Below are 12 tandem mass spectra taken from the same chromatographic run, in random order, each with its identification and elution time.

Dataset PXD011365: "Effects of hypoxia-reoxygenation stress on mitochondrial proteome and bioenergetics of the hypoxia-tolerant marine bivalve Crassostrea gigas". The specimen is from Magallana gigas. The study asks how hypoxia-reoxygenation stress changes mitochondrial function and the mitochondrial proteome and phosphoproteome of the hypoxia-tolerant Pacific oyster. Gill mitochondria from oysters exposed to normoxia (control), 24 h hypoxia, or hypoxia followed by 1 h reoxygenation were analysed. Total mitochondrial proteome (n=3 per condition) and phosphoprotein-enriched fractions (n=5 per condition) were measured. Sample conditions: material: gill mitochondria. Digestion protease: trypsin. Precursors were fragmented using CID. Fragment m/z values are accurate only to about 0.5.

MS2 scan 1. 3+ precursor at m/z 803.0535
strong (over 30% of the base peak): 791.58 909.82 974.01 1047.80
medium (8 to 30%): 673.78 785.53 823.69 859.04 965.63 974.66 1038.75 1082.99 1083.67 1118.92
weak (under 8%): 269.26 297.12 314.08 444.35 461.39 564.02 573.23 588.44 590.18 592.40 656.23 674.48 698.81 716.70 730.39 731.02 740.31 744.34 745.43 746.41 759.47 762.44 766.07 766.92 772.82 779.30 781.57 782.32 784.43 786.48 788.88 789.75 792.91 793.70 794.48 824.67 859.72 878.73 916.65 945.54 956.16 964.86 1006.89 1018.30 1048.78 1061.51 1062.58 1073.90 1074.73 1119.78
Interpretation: GNAAFETADAIYGNTNVVHMVGR (secure, 99%)
What each peak is:
- 1047.80: y19²⁺
- 974.01: y18²⁺
- 909.82: y17²⁺
- 823.69: y15²⁺
- 1082.99: y20²⁺
- 859.04: y16²⁺
- 1038.75: y19-H2O²⁺ or b20²⁺
- 1118.92: y21²⁺
- 673.78: y12²⁺
- 766.07: y14²⁺
- 730.39: y13²⁺
- 592.40: y11²⁺
- 461.39: b5
- 590.18: b6
- 297.12: b4-NH3
- 744.34: b8-H2O
- 1061.51: b11
Retention time: 65.0 min

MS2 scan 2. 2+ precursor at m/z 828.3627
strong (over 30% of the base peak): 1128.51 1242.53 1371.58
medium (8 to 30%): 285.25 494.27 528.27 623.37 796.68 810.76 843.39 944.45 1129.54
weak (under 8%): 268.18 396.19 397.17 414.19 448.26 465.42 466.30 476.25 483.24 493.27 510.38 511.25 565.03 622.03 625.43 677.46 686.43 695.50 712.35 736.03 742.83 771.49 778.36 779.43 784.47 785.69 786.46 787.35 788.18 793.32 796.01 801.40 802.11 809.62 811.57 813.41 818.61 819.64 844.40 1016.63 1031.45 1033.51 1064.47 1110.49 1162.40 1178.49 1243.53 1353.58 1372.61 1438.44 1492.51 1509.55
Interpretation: NGIENPSTGYEM[+15.9949]EAK (secure, 99%)
What each peak is:
- 1128.51: y10
- 1242.53: y11
- 1371.58: y12
- 843.39: y7
- 1129.54: y10+i
- 494.27: y4
- 944.45: y8
- 285.25: b3
- 528.27: b5
- 623.37: y5
- 1031.45: y9
- 1243.53: y11+i
- 511.25: b5-NH3
- 1372.61: y12+i
- 813.41: b8
- 786.46: y6
- 414.19: b4
- 1509.55: b14
- 1353.58: y12-H2O
- 686.43: y12²⁺
- 771.49: y14²⁺
- 1110.49: y10-H2O
- 1033.51: b10
- 844.40: y7+i
- 742.83: y13²⁺
- 510.38: b5-H2O
- 712.35: b7
- 622.03: y11²⁺
- 397.17: b4-NH3
- 1162.40: b11
- 625.43: b6
- 787.35: y6+i
- 268.18: b3-NH3
- 476.25: y4-H2O
- 396.19: b4-H2O
Retention time: 30.9 min

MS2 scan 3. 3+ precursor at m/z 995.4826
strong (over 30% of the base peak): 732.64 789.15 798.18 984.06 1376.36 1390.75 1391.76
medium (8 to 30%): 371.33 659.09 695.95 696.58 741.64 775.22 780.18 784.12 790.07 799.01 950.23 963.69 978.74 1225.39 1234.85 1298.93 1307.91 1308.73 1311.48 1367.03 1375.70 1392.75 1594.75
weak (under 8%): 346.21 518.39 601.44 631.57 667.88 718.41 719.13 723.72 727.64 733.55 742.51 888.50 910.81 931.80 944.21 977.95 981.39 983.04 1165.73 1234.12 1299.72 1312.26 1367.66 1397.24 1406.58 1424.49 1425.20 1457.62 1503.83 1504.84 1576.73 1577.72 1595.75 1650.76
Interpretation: HPEFEAGNVHTDFIPQYNEQLFPVR (secure, 99%)
What each peak is:
- 1390.75: y11
- 789.15: b14-H2O²⁺
- 798.18: b14²⁺
- 1391.76: y11+i
- 732.64: b13-H2O²⁺
- 1307.91: b22²⁺
- 741.64: b13²⁺
- 695.95: y11²⁺ or y17-H2O³⁺
- 950.23: y24³⁺
- 659.09: b12-H2O²⁺
- 1311.48: y22²⁺
- 1375.70: y23²⁺
- 1594.75: b14
- 1367.03: y23-H2O²⁺ or y23-NH3²⁺
- 371.33: y3
- 1225.39: b21-H2O²⁺
- 1595.75: b14+i
- 518.39: y4
- 1424.49: y24²⁺
- 983.04: b17-H2O²⁺
- 1576.73: b14-H2O
- 1234.12: b21²⁺
- 1165.73: y9
- 667.88: b12²⁺
- 1503.83: y12
- 981.39: b9
- 631.57: y5
- 888.50: y7
- 1650.76: y13
- 1504.84: y12+i
- 346.21: b3-H2O
Retention time: 67.7 min

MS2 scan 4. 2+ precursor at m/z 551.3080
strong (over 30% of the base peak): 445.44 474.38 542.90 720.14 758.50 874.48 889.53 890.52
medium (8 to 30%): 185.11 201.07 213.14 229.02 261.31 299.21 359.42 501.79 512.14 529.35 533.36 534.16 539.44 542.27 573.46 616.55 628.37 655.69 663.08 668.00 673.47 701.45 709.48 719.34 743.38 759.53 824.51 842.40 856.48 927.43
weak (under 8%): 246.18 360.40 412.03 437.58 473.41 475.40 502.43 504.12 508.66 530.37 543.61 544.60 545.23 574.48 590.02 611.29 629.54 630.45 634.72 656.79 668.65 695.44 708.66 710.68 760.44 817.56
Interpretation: VLMGQVDLAR (secure, 99%)
What each peak is:
- 889.53: y8
- 445.44: y8²⁺
- 758.50: y7
- 890.52: y8+i
- 474.38: y4
- 542.27: precursor-H2O²⁺
- 573.46: y5
- 213.14: b2
- 759.53: y7+i
- 529.35: b5
- 701.45: y6
- 628.37: b6
- 743.38: b7
- 501.79: y9²⁺
- 856.48: b8
- 927.43: b9
- 359.42: y3
- 530.37: b5+i
- 246.18: y2
- 574.48: y5+i
- 629.54: b6+i
- 475.40: y4+i
Retention time: 45.6 min

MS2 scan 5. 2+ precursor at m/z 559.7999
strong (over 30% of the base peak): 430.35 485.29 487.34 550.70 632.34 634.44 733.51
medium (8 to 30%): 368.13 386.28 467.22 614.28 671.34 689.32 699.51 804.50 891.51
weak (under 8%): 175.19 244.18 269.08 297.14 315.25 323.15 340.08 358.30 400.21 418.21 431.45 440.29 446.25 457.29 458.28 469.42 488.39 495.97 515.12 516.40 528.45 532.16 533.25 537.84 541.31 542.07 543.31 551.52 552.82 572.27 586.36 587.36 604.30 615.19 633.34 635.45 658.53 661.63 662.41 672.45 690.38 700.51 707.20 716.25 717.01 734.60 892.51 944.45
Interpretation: AGVSAVFGPGTR (secure, 99%)
What each peak is:
- 487.34: y5
- 634.44: y6
- 632.34: b7
- 733.51: y7
- 430.35: y4
- 485.29: b6
- 550.70: precursor-H2O²⁺
- 689.32: b8
- 891.51: y9
- 614.28: b7-H2O
- 467.22: b6-H2O
- 386.28: b5
- 368.13: b5-H2O
- 804.50: y8
- 671.34: b8-H2O
- 635.45: y6+i
- 488.39: y5+i
- 457.29: a6
- 734.60: y7+i
- 633.34: b7+i
- 495.97: y10²⁺
- 358.30: a5
- 892.51: y9+i
- 690.38: b8+i
- 944.45: b11
- 615.19: b7-H2O+i
- 431.45: y4+i
- 175.19: y1
- 672.45: b8-H2O+i
Retention time: 39.2 min

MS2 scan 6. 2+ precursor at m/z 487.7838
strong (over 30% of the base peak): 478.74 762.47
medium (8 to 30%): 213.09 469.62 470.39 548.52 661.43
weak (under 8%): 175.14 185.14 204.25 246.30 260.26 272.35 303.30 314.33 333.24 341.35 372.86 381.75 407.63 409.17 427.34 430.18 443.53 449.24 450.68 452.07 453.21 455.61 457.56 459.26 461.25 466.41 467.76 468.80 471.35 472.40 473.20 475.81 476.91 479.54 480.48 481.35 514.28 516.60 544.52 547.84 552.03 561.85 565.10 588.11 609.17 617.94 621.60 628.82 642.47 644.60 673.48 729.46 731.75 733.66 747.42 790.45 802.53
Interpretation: LVTLSQSAR (secure, 99%)
What each peak is:
- 478.74: precursor-H2O²⁺
- 762.47: y7
- 548.52: y5
- 213.09: b2
- 661.43: y6
- 461.25: y4
- 381.75: y7²⁺
- 185.14: a2
- 427.34: b4
- 333.24: y3
- 314.33: b3
- 175.14: y1
- 246.30: y2
Retention time: 24.7 min

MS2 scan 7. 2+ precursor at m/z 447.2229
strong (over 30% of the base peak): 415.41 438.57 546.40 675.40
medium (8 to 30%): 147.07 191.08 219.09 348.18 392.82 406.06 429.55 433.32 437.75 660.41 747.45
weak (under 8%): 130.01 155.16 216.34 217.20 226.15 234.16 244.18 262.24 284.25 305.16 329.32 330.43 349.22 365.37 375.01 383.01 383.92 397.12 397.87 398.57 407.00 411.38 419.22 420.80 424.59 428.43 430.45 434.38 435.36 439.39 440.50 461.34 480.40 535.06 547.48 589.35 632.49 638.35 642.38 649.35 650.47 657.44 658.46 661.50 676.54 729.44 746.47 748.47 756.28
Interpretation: M[+15.9949]AELKASQ (secure, 99%)
What each peak is:
- 438.57: precursor-H2O²⁺
- 675.40: y6
- 546.40: y5
- 348.18: b3
- 747.45: b7
- 219.09: b2
- 433.32: y4
- 660.41: b6
- 191.08: a2
- 147.07: y1
- 746.47: y7
- 657.44: y6-H2O
- 461.34: b4
- 676.54: y6+i
- 234.16: y2
- 547.48: y5+i
- 748.47: b7+i
- 305.16: y3
- 589.35: b5
- 434.38: y4+i
- 661.50: b6+i
Retention time: 7.6 min

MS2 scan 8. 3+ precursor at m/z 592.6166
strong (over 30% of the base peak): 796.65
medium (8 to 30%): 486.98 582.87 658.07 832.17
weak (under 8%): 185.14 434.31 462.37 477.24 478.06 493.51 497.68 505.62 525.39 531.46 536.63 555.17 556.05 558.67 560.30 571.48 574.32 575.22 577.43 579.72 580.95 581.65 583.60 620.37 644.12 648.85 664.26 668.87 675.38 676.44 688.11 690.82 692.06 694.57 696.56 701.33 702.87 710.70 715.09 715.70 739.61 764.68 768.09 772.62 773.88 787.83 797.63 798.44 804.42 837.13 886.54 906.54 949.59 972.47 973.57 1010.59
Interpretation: LAGGYENVPTVDTHM[+15.9949]R (secure, 99%)
What each peak is:
- 796.65: y14²⁺
- 832.17: y15²⁺
- 658.07: y11²⁺
- 486.98: y8²⁺
- 739.61: y12²⁺
- 531.46: y14³⁺
- 768.09: y13²⁺
- 972.47: y8
- 555.17: y15³⁺
- 560.30: y4
- 973.57: y8+i
- 648.85: y11-H2O²⁺
Retention time: 36.7 min

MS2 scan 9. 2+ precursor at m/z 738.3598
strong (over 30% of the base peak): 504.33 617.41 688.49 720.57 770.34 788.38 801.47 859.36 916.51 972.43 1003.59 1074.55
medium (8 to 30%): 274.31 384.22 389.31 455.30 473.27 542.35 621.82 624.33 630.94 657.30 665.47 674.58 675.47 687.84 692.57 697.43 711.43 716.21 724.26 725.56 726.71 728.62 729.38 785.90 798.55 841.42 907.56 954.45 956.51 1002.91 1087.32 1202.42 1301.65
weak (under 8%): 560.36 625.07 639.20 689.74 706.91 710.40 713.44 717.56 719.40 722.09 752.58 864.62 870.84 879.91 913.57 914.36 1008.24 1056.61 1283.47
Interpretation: GASWASDIAIDDVR (secure, 99%)
What each peak is:
- 688.49: y6
- 1003.59: y9
- 504.33: y4
- 617.41: y5
- 972.43: b10
- 1074.55: y10
- 788.38: b8
- 859.36: b9
- 916.51: y8
- 770.34: b8-H2O
- 801.47: y7
- 954.45: b10-H2O
- 274.31: y2
- 841.42: b9-H2O
- 630.94: y11²⁺
- 674.58: y12²⁺
- 1087.32: b11
- 729.38: precursor-H2O²⁺
- 1202.42: b12
- 473.27: b5
- 1301.65: b13
- 455.30: b5-H2O
- 665.47: y12-H2O²⁺
- 389.31: y3
- 384.22: b4-H2O
- 542.35: b6-H2O
- 657.30: b7-H2O
- 1283.47: b13-H2O
- 560.36: b6
- 1056.61: y10-H2O
Retention time: 59.4 min

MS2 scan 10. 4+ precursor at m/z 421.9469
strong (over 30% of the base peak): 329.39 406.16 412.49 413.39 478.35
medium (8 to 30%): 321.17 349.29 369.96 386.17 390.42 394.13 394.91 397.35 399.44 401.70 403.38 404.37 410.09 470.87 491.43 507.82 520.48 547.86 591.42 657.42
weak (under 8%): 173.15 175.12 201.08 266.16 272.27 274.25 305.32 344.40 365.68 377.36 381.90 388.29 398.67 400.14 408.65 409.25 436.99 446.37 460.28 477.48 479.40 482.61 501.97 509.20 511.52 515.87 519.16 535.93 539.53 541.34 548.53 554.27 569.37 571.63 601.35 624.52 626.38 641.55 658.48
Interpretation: M[+15.9949]QTTHDNHLIESSR (secure, 99%)
What each peak is:
- 412.49: y7-H2O²⁺
- 478.35: y4 or b4
- 403.38: y10³⁺ or b10³⁺
- 547.86: b9²⁺
- 491.43: b8²⁺
- 470.87: y12³⁺
- 349.29: y3
- 591.42: y5
- 377.36: b3
Retention time: 11.4 min

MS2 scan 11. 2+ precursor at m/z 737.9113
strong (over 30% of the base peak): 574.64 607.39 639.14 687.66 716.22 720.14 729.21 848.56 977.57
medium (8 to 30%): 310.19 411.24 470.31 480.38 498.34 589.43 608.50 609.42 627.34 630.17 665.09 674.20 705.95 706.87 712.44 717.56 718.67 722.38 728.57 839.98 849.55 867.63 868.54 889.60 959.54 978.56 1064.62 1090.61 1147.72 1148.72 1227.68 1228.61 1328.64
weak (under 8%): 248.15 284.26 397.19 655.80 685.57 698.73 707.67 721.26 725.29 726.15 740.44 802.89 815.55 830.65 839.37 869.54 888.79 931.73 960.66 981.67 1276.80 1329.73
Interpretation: TPEGIEIKPVYTK (secure, 99%)
What each peak is:
- 729.21: precursor-H2O²⁺
- 607.39: y5
- 977.57: y8
- 639.14: y11²⁺
- 574.64: y10²⁺
- 848.56: y7
- 687.66: y12²⁺
- 1147.72: y10
- 717.56: y6-H2O
- 627.34: b6
- 978.56: y8+i
- 480.38: b5-H2O or y8-H2O²⁺
- 608.50: y5+i
- 310.19: b3-H2O
- 849.55: y7+i
- 589.43: y5-H2O
- 1148.72: y10+i
- 722.38: b7-H2O
- 1227.68: b11
- 1328.64: b12
- 718.67: y6-H2O+i
- 959.54: y8-H2O
- 470.31: a5
- 868.54: b8
- 1064.62: b10
- 411.24: y3
- 498.34: b5
- 1090.61: y9
- 1228.61: b11+i
- 665.09: b12²⁺
- 712.44: a7
- 1329.73: b12+i
- 830.65: y7-H2O
- 1276.80: y11
- 869.54: b8+i
- 248.15: y2
- 740.44: b7
Retention time: 39.9 min

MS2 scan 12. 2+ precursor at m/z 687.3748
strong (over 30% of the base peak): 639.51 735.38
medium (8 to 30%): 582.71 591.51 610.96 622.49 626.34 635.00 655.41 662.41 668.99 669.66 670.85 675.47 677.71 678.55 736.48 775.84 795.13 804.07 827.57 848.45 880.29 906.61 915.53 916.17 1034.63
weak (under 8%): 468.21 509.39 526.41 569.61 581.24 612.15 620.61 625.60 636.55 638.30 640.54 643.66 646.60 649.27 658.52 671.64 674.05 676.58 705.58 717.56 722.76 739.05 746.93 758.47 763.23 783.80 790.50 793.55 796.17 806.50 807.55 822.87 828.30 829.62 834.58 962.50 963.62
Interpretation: KLGINLPGLGAM[+15.9949]SS (secure, 99%)
What each peak is:
- 735.38: y8
- 639.51: b6
- 906.61: b9
- 678.55: precursor-H2O²⁺
- 635.00: b13²⁺
- 591.51: b12²⁺
- 848.45: y9
- 1034.63: b11
- 622.49: b6-NH3
- 468.21: y5
- 962.50: y10
- 638.30: y7
- 509.39: b5-NH3
- 640.54: b6+i
- 793.55: b8
- 581.24: y6
- 526.41: b5
Retention time: 60.1 min